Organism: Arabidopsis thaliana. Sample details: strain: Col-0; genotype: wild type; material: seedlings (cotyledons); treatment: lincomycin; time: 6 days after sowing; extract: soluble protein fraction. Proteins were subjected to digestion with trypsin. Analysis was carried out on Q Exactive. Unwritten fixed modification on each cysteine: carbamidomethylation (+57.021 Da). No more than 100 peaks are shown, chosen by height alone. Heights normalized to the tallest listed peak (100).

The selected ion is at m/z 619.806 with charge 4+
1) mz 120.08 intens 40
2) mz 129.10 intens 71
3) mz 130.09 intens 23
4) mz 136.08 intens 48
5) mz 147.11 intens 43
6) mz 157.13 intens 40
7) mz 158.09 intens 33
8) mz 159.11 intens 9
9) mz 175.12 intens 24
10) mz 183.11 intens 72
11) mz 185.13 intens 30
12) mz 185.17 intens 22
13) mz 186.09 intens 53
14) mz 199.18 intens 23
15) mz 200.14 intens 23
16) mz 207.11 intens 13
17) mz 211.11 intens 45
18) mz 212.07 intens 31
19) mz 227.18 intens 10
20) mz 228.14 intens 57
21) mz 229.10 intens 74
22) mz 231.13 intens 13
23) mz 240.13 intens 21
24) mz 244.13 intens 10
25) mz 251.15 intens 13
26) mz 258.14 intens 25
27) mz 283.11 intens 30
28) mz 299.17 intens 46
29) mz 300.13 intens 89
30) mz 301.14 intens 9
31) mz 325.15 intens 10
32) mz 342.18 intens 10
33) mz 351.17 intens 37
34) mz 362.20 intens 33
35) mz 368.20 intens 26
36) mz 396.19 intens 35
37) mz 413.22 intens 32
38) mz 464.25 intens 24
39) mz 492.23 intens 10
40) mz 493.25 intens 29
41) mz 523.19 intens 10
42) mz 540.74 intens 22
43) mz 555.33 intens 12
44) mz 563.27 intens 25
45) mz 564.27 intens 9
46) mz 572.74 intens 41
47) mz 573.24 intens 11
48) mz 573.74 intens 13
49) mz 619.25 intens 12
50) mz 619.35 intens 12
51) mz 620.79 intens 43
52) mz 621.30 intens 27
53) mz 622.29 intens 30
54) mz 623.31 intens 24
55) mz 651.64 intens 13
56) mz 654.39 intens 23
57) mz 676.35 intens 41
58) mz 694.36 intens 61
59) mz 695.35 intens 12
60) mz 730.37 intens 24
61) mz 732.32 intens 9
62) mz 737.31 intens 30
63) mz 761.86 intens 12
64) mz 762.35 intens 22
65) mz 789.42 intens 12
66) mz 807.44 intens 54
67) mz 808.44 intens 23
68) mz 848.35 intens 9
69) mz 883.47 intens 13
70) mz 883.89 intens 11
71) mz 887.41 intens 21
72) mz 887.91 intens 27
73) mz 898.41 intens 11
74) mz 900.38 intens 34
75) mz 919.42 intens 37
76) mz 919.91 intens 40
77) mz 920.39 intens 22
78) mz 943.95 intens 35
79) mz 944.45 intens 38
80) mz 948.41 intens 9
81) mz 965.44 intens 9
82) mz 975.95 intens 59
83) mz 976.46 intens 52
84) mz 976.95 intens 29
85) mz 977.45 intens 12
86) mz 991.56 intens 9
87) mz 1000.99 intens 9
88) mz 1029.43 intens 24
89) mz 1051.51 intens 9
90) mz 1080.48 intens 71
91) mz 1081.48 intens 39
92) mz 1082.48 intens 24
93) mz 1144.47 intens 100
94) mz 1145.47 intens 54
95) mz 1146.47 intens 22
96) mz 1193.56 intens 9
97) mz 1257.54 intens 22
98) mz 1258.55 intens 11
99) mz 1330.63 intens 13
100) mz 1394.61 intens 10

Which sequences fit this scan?
#1 LNNAILAEDKHLPM[Oxidation]YDEMSQK, probability 99%

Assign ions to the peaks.
y9	1144.47
int. NNA	300.13
y1-H2O	129.10
y9-CH4SO	1080.48
y16^2	975.95
b2	228.14
y16^2 M+1	976.46
imm. Y	136.08
int. NAI	299.17
b2-NH3	211.11
y1	147.11
y9^2	572.74
y15^2 M+1	919.91
y9-CH4SO M+1	1081.48
y16-CH4SO^2 M+1	944.45
y15^2	919.42
b4-NH3	396.19
y16-CH4SO^2	943.95
y7	900.38
y3	362.20
b4	413.22
y5	622.29
y6	737.31
y4	493.25
y16^2 M+2	976.95
y15-CH4SO^2 M+1	887.91
y2-NH3	258.14
y9-CH4SO M+2	1082.48
a2	200.14
y1-NH3	130.09
y9-CH4SO^2	540.74
y10	1257.54
y15-CH4SO^2	887.41
y9^2 M+2	573.74
y12^2	761.86
y16^2 M+3	977.45
y9^2 M+1	573.24
y14^2	883.89
y10 M+1	1258.55
y11	1394.61
b3-NH3	325.15
int. PM[Oxidation]YD	523.19
b3	342.18
int. NNA M+1	301.14
y10-CH4SO	1193.56